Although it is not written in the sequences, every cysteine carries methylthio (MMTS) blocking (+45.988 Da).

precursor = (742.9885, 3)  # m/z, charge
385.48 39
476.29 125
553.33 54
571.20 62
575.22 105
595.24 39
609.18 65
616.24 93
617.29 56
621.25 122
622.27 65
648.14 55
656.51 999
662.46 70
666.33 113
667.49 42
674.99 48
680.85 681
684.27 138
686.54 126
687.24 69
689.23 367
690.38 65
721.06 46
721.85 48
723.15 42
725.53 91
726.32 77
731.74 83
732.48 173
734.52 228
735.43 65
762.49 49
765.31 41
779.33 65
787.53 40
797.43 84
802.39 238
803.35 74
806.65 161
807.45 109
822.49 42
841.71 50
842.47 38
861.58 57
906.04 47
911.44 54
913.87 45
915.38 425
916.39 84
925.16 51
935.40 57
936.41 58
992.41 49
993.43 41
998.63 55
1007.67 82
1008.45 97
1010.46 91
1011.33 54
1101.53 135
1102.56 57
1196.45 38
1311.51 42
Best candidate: GIPCQACPCPLANSLNQFGR 0.90
Mods: only the fixed ones | Formula: C91H147N27O26S6 | Share of listed intensity explained: 17% | Bonds covered: 7 of 19 | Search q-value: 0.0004 | From protein: Basement membrane-specific heparan sulfate proteoglycan core protein (BEMITA_LOCUS4719, A0A9P0A6Y5) | Location: 715-734 | Observed mass: 2225.944 Da
Fragment assignments:
m/z 616.24: b6+
m/z 621.25: y5+
m/z 622.27: y5+ isotope
m/z 731.74: y13++
m/z 734.52: y6+
m/z 735.43: y6+ isotope
m/z 765.31: b7+
m/z 797.43: y14-H2O++
m/z 806.65: y14++
m/z 906.04: y16++
m/z 935.40: y8+
m/z 998.63: b18++
m/z 1101.53: y10-H2O+

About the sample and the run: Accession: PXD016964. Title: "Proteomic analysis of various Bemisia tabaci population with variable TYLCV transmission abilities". The sample comes from Bemisia tabaci. The sample: material: whole adult insects; medium: cotton seedlings. The protease used was trypsin. Data were collected on LTQ Orbitrap Velos. Fragment m/z values are accurate only to about 0.5.